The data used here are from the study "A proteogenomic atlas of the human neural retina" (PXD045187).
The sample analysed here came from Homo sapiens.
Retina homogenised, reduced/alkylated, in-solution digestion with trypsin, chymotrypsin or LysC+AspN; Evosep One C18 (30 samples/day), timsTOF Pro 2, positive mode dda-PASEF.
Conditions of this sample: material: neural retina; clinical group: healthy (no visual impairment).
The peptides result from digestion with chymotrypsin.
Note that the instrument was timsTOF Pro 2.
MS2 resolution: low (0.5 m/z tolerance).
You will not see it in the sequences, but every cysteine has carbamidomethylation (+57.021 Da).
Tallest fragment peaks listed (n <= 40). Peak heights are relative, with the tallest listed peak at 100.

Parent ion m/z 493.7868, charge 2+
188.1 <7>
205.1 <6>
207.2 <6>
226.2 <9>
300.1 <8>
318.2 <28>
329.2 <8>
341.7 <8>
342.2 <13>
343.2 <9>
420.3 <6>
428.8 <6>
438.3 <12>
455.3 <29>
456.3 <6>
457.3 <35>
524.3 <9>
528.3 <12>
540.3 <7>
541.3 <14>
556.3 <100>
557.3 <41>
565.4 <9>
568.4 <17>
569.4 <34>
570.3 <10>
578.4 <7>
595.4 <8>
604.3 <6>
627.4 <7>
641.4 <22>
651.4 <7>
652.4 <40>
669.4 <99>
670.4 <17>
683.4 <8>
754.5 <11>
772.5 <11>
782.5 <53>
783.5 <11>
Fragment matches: 205.1 = y_1 +W, 318.2 = y_2 +I, 772.5 = y_6, 343.2 = b_3 +DVK, 457.3 = b_4 +N, 556.3 = b_5 +V, 669.4 = b_6 +I, 782.5 = b_7 +I, 188.1 = y_1-NH3, 300.1 = y_2-H2O, 627.4 = y_5-NH3, 651.4 = b_6-H2O, 652.4 = b_6-NH3, 528.3 = a_5, 641.4 = a_6, 754.5 = a_7 or y_6-H2O, 557.3 = b_5 13C, 670.4 = b_6 13C, 783.5 = b_7 13C
Best match: DVKNVIIW
Probability: 98%
Also possible: n/a
Modifications: none; Matched intensity: 69%; Cleavages seen: 6 of 7; Protein's organism: Homo sapiens; Neutral mass: 985.559 Da; Order not shown by the fragments: D1-V2